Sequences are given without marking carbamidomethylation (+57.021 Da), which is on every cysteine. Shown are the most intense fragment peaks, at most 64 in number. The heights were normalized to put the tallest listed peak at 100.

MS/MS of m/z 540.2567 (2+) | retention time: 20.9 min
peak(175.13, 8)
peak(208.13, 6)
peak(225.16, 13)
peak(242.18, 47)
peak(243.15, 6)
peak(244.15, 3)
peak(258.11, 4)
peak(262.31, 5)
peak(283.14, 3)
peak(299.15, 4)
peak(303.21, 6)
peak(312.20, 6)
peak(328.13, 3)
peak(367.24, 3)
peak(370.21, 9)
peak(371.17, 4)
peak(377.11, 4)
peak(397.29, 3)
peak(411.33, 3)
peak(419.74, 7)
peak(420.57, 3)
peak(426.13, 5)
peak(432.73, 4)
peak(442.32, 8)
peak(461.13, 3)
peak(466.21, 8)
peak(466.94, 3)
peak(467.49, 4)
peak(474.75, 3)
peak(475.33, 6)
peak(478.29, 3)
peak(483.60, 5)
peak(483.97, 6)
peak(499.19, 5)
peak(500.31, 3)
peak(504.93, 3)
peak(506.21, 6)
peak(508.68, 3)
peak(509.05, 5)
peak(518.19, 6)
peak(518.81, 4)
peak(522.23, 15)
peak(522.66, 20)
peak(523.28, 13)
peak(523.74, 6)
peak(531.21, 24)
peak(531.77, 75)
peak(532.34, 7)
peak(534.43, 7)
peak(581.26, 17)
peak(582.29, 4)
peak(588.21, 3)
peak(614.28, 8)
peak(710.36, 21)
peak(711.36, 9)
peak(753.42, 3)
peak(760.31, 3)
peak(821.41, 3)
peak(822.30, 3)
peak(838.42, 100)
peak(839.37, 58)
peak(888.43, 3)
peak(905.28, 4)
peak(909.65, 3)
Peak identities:
* 175.13 = y1
* 303.21 = y2
* 466.21 = y3
* 581.26 = y4
* 710.36 = y5
* 838.42 = y6
* 242.18 = b2
* 370.21 = b3
* 499.19 = b4
* 614.28 = b5
* 821.41 = y6-NH3
* 225.16 = b2-NH3
* 760.31 = b6-NH3
* 888.43 = b7-NH3
* 531.21 = precursor-H2O++
* 582.29 = y4 13C
* 711.36 = y5 13C
* 839.37 = y6 13C
Proposed peptides:
1. LQQEDYQR (firm, 99%)
Mods: none | Elemental formula: C45H70N14O17 | Theoretical neutral mass: 1078.5043 Da | Error: -5.1 ppm | Bonds covered: 6 of 7 | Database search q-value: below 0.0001 | Protein match: Uncharacterized protein (AB1Y20_023197, A0AB34JER7) | Location: 475-482 | Protein's organism: Prymnesium parvum | Residues whose order the peaks leave open: L1-Q2

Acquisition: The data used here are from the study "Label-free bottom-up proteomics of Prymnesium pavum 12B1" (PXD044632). Species: Prymnesium parvum. The enzyme used for digestion was trypsin. Instrument used: Orbitrap Fusion. Fragmentation used: CID. MS2 resolution: low (0.5 m/z tolerance).